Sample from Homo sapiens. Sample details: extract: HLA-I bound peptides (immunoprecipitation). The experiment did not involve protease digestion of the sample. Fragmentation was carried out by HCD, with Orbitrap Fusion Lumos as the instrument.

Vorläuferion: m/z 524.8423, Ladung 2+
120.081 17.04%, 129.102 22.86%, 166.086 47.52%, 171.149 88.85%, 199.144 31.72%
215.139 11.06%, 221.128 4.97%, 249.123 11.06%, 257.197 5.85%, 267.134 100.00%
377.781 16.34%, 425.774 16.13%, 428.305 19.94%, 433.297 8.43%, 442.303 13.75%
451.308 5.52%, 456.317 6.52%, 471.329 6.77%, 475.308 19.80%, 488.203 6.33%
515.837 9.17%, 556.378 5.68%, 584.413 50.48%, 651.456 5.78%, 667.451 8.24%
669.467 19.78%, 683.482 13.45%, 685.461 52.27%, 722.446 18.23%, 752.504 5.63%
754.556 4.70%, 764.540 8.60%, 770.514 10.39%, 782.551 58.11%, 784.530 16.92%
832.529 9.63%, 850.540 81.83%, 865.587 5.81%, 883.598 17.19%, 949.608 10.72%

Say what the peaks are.
y1 166.086 | y2 267.134 | y6 722.446 | y7 850.540 | y7^2+ 425.774 | y8 949.608 | y8^2+ 475.308 | b2 199.144 | b5 556.378 | b6 669.467 | b7 782.551 | b8 883.598 | b8^2+ 442.303 | y2-H2O 249.123 | y7-H2O 832.529 | b6-H2O 651.456 | b7-H2O 764.540 | b8-H2O 865.587 | b8-H2O^2+ 433.297 | a2 171.149 | a7 754.556 | precursor-H2O^2+ 515.837 | int TL 215.139 | int KK 257.197 | int KTLI 456.317 | int KKTL 471.329 | imm. F 120.081

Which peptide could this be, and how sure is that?
VVKKTLITF (0.99)

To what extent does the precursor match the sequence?
We calculate m/z 524.8419, so the error is +0.8 ppm.